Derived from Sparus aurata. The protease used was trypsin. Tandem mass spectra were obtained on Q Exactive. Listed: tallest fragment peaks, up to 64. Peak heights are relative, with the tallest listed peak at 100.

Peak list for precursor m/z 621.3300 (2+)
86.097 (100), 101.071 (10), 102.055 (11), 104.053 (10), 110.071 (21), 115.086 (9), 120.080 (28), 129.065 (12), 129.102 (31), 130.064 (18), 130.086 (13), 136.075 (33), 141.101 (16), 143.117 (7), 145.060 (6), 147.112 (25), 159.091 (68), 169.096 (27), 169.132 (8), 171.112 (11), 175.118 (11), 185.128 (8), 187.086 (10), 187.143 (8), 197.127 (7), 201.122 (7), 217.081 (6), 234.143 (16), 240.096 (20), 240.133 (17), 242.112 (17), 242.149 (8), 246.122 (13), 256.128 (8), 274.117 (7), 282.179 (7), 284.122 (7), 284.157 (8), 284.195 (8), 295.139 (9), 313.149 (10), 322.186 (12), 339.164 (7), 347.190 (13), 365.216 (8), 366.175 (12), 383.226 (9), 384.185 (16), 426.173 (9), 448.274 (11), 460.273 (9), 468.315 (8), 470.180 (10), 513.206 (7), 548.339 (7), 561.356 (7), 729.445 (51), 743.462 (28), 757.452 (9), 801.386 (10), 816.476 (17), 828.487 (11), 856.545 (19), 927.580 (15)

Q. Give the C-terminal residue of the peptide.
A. K (lysine).

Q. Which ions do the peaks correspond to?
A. immonium L/I (86.097); immonium W (159.091); y7+ (729.445); y1-H2O+ (129.102); y1+ (147.112); b2+ (240.096); y8+ (816.476); y2+ (234.143); y1-NH3+ (130.086); y4+ (448.274); immonium Q (101.071); b3+ (426.173); internal PALT (383.226); internal SPA (256.128); internal PAL (282.179); y5+ (561.356); b4+ (513.206)

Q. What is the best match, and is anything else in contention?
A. (-17.03)-QQWSPALTISK
Est. probability: 99%
Apparently also in the isolation window: SGPAAIGILLAEK (2+), giving b2+ (145.060); b3+ (242.112); b4+ (313.149); y3+ (347.190); b5+ (384.185); y4+ (460.273); y7+ (743.462); y8+ (856.545); y9+ (927.580)